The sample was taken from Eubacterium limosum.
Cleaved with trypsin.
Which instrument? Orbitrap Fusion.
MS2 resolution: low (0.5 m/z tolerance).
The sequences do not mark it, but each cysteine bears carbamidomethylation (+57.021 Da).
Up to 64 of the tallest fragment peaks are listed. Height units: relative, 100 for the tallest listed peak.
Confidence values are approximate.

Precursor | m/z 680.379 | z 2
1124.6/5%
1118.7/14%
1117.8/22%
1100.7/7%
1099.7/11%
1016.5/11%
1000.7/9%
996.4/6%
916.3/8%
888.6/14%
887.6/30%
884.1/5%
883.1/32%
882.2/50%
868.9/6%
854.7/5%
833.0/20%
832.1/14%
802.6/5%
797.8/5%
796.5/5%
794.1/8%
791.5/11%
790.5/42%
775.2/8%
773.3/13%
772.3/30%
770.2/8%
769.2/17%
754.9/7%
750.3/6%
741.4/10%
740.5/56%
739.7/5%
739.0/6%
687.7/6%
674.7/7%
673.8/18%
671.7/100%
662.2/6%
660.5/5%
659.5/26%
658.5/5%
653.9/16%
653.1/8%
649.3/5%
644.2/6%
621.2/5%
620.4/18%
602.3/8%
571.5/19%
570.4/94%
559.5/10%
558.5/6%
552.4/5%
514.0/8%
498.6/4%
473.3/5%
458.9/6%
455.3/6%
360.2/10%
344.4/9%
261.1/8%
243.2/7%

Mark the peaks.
{"y2+": 261.1, "b3+": 344.4, "y3+": 360.2, "b4-H2O+": 455.3, "y5-H2O+": 552.4, "y10++": 559.5, "y5+": 570.4, "y5+ iso1": 571.5, "b5-H2O+": 602.3, "b5+": 620.4, "precursor-H2O++": 671.7, "y7+": 740.5, "y7+ iso1": 741.4, "b7+": 790.5, "b7+ iso1": 791.5, "y8+": 887.6, "y8+ iso1": 888.6, "b9+": 1000.7, "y9+": 1016.5, "b10+": 1099.7, "y10+": 1117.8, "y10+ iso1": 1118.7}

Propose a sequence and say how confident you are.
IETEFGIPIVNK (0.99)

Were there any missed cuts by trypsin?
No.